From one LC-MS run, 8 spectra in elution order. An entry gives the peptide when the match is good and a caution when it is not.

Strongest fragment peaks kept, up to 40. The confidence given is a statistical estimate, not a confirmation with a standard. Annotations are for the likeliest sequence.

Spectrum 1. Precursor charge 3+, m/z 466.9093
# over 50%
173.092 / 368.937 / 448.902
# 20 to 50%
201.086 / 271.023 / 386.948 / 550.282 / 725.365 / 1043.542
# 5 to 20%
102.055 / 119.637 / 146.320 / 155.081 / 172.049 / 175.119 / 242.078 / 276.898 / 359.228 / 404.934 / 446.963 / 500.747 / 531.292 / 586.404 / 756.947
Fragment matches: y1 +R = 175.119; y4 +EVQ = 531.292; y5 +H[+57.0215] = 725.365; y7++ +FQ = 500.747; y8++ +V = 550.282; b2 +AE = 201.086; a2 = 173.092; Imm-E = 102.055
Suggested sequence: AEVVFQH[+57.0215]EVQR
Certainty: 70%
Could also be: -
Precursor neutral mass: 1397.706 Da

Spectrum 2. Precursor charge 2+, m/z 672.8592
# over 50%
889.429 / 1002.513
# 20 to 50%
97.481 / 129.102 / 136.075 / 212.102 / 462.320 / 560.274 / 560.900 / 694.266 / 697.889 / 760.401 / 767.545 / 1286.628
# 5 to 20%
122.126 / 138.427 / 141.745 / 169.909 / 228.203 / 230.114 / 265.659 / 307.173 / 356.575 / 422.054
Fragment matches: y6 = 760.401; y7 +E = 889.429; y8 +I = 1002.513; b2 +QT = 230.114; b2-H2O = 212.102
Suggested sequence: QTLIETQVE[+57.0215]AR
Certainty: 35%
Could also be: -
Precursor neutral mass: 1343.704 Da

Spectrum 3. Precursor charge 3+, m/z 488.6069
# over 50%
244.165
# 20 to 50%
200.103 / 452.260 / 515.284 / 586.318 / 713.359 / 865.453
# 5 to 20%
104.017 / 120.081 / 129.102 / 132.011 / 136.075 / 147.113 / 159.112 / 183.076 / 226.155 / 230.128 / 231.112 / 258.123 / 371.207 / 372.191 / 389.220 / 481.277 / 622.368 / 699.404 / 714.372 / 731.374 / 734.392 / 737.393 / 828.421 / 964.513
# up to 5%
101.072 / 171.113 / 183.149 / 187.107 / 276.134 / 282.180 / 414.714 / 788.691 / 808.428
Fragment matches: y1 +K = 147.113; y4 +PHA = 452.260; y6 +GL = 622.368; y7 +D = 737.393; y8 +A = 808.428; y9 +G = 865.453; y10 +V = 964.513; b2 +AQ = 200.103; y1-H2O = 129.102; b2-NH3 = 183.076; b5-H2O = 481.277; Imm-Q = 101.072
Suggested sequence: AQLSVVGADGLPHAK as its M+1 isotope
Certainty: 99%
Could also be: -
Modified residues: none
Chemical formula: C64H107N19O20
Bonds covered: 8 of 14
Species: Paramecium tetraurelia
Precursor neutral mass: 1462.799 Da (M+1 peak)

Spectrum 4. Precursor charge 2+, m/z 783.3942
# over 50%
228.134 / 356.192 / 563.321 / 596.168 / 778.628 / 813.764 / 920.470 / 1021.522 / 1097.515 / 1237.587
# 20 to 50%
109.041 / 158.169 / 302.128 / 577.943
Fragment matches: y5 = 563.321; y8 +DEI = 920.470; y9 +T = 1021.522; b2 +IN = 228.134
Suggested sequence: INTSQTDEILSTSR as its M+1 isotope
Certainty: 85%
Could also be: -
Modified residues: none
Chemical formula: C63H109N19O27
Bonds covered: 4 of 13
Species: Paramecium tetraurelia
Precursor neutral mass: 1564.774 Da (M+1 peak)

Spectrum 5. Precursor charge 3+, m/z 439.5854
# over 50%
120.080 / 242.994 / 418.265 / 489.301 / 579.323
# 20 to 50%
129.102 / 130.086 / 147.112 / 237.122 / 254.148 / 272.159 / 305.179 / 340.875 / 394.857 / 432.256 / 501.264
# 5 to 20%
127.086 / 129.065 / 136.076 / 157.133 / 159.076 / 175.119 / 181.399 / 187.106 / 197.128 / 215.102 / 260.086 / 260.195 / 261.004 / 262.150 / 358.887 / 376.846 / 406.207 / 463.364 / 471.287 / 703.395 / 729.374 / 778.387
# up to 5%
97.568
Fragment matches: y1 +K = 147.112; y3 +GT = 305.179; y4 +L = 418.265; y5 +A = 489.301; y7 +DV = 703.395; b2 +SD[+57.0215] = 260.086; b4 +KI = 501.264; b6 +ID = 729.374; y1-H2O = 129.102; y1-NH3 = 130.086; y5-H2O = 471.287; b7-NH3++ = 406.207; internal LGT-H2O = 254.148; internal LGT = 272.159
Suggested sequence: SD[+57.0215]KIIDVALGTK
Certainty: 50%
Could also be: [+57.0215]-SDKIIDVALGTK - 25%
Too few site-determining ions to place the modification firmly.
Precursor neutral mass: 1315.734 Da

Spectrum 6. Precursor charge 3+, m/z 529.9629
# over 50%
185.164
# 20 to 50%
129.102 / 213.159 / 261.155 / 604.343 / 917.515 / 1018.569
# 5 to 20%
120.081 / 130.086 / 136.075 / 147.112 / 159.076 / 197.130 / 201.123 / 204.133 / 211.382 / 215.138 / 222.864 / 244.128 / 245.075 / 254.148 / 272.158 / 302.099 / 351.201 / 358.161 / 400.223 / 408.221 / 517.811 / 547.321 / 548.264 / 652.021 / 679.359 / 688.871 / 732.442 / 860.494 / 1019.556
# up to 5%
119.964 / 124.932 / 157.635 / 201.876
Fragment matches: none
Suggested sequence: no peptide assigned
Precursor neutral mass: 1586.867 Da

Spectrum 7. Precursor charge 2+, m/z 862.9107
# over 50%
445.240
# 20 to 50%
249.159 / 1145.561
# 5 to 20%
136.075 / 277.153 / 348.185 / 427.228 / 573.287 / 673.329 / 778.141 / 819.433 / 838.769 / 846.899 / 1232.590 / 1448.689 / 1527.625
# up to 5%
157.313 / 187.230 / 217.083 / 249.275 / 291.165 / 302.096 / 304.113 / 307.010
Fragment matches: y3 +SGK = 291.165; y4 +G = 348.185; y5 +P = 445.240; y8 +NFL = 819.433; y11 +PNN[+0.9840] = 1145.561; y11++ = 573.287; y12 +S = 1232.590; y14 +SE = 1448.689; b2 +IY = 277.153; y5-H2O = 427.228; a2 = 249.159; internal SE = 217.083; internal SES = 304.113; Imm-Y = 136.075
Suggested sequence: IYSESPNN[+0.9840]NFLPGSGK
Certainty: 60%
Could also be: IYSESPN[+0.9840]NNFLPGSGK - 25%
Too few site-determining ions to place the modification firmly.
Precursor neutral mass: 1723.807 Da

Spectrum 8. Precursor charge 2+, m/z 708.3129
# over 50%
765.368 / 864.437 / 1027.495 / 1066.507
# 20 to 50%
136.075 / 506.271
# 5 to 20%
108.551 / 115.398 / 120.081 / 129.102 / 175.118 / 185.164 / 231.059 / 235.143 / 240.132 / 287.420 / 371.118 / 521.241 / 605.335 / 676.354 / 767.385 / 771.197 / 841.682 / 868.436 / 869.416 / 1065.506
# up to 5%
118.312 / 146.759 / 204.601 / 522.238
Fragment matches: y1 +R = 175.118; y4 +PAY = 506.271; y5 +V = 605.335; y6 +C[+57.0215] = 765.368; y7 +V = 864.437; y8 +Y = 1027.495; b2 +DD = 231.059; b4-H2O = 371.118; internal YVC[+57.0215]V = 522.238; Imm-Y = 136.075
Suggested sequence: DDGTYVC[+57.0215]VPAYR
Certainty: 90%
Could also be: -
Modified residues: carbamidomethylation on C7
Chemical formula: C61H90N16O21S
Bonds covered: 7 of 11
Precursor neutral mass: 1414.611 Da

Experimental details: Taxonomy: Paramecium tetraurelia. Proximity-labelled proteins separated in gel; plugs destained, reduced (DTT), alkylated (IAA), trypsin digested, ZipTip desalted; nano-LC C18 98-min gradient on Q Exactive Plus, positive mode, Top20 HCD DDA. Proteins were proteolysed with trypsin.